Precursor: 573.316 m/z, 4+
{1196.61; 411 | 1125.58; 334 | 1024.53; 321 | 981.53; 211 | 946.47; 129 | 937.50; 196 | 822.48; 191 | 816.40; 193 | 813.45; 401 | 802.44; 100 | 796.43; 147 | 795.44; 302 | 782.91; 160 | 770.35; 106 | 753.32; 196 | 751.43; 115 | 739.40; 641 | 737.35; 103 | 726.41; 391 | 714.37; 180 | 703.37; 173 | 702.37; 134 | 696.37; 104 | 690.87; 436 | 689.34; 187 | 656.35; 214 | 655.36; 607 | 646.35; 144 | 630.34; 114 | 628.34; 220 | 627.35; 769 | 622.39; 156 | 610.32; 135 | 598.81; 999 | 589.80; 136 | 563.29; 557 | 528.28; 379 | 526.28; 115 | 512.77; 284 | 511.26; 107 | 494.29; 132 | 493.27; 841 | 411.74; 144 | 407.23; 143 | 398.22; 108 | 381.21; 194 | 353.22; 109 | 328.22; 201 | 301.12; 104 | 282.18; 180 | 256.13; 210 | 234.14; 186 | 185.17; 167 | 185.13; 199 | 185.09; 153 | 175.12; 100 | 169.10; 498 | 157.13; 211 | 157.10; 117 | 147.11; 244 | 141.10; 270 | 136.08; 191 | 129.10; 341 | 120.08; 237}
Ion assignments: 147.11 [y1 +K], 234.14 [y2 +S], 381.21 [y3 +F], 622.39 [y5 +KI], 751.43 [y6 +E], 822.48 [y7 +A], 411.74 [y7++], 937.50 [y8 +D], 1024.53 [y9 +S], 512.77 [y9++], 1125.58 [y10 +T], 563.29 [y10++], 1196.61 [y11 +A], 598.81 [y11++], 655.36 [y12++ +I], 690.87 [y13++ +A], 739.40 [y14++ +P], 493.27 [y14+++], 782.91 [y15++ +S], 301.12 [b3 +NGE], 528.28 [b5 +KV], 627.35 [b6 +V], 726.41 [b7 +V], 813.45 [b8 +S], 407.23 [b8++], 981.53 [b10 +PA], 129.10 [y1-H2O], 589.80 [y11-H2O++], 646.35 [y12-H2O++], 256.13 [b5-NH3++], 610.32 [b6-NH3], 795.44 [b8-H2O], 398.22 [b8-H2O++], 141.10 [internal PA-CO], 157.10 [internal SP-CO], 157.13 [internal AI-CO], 169.10 [internal PA], 185.09 [internal SP], 185.13 [internal AI], 282.18 [internal PAI], 353.22 [internal PAIA], 120.08 [imm(F)]
Proposed sequence: NGEKVVVSPAIATSDAEKIFSK (prob. 99%)
Theoretical neutral mass: 2289.2216 Da; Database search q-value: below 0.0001; Protein: Peroxidase (Celly_1157, F0RFN7); Species: Cellulophaga lytica; Observed mass: 2289.235 Da; Residues whose order the peaks leave open: N1-E3, K4-V5, K18-I19

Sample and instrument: The study covers Cellulophaga lytica and Pseudosulfitobacter pseudonitzschiae. Sample conditions: material: cells from agar colonies; medium: RMAR agar (1.2% agar). The digesting enzyme was trypsin. Run on Orbitrap Exploris 480, fragmented with HCD.